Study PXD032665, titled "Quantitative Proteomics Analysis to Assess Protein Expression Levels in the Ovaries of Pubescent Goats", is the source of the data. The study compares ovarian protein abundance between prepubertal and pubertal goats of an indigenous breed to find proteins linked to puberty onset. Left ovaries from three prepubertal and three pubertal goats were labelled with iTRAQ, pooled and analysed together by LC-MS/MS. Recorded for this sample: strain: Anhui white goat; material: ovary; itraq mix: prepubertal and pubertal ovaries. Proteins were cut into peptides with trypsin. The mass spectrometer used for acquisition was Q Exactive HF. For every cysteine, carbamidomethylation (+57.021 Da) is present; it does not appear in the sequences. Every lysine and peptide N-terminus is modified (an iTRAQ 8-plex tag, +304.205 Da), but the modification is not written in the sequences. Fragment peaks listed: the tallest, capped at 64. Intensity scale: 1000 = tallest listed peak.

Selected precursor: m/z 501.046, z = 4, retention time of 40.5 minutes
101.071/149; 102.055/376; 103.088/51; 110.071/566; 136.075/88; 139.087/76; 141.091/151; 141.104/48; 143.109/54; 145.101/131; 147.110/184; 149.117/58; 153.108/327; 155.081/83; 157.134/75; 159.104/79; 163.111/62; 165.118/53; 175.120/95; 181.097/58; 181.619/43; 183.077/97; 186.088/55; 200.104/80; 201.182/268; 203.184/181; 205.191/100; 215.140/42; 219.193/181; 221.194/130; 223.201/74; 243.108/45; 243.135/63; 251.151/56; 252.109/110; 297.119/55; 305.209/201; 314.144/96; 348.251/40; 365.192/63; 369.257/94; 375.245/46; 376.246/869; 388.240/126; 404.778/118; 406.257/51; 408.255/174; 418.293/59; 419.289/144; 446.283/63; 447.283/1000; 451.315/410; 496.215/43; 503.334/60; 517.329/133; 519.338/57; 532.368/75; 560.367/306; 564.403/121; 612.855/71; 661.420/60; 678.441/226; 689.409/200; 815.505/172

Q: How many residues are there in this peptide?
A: 13 amino acid residues.

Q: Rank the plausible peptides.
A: AALEAQNALHNIK 0.99

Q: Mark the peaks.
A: b2 447.283, b1 376.246, immonium H 110.071, y1 451.315, immonium E 102.055, b3 560.367, y3 678.441, whole tag 305.209, b4 689.409, y4 2+ 408.255, y4 815.505, immonium Q 101.071, a2 419.289, y2 564.403, HN internal 252.109, AQN internal 314.144, AQ internal 200.104, a3 532.368, y8-NH3 2+ 612.855, LHN internal 365.192, y3-NH3 661.420, LH internal 251.151, NA internal 186.088, QN internal 243.108, a1 348.251